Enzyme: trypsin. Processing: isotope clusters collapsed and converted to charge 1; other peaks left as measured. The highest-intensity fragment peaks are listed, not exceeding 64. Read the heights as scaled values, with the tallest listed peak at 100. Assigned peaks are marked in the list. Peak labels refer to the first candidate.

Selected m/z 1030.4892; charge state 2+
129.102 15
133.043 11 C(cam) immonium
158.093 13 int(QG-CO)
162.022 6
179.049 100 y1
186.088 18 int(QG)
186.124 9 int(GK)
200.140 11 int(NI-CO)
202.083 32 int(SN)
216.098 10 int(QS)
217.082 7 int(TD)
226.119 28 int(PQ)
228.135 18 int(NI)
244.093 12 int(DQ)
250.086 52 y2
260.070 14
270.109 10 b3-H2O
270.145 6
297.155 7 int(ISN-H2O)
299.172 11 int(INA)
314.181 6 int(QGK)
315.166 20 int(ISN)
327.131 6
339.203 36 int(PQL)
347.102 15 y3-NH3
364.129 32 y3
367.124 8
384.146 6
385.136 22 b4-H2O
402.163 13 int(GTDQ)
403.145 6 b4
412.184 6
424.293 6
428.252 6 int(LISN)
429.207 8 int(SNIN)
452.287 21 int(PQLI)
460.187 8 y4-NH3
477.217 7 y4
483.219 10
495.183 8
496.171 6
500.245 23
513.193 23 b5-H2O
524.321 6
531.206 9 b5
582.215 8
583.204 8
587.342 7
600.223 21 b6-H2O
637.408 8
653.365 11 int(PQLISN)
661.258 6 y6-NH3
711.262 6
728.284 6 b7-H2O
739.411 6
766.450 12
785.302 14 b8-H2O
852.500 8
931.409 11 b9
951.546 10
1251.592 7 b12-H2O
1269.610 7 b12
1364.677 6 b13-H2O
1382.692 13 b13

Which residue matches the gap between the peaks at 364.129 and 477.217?
Difference 113.088, in line with leucine or isoleucine (L/I) (residue mass 113.084).

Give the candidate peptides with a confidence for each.
#1 EGTDQSQGKPQLISNINAC(cam) | 0.99

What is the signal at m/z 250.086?
m/z 250.086, ion y2, the last 2 residues (AC), charge 1+.

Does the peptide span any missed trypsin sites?
Missed sites: 0.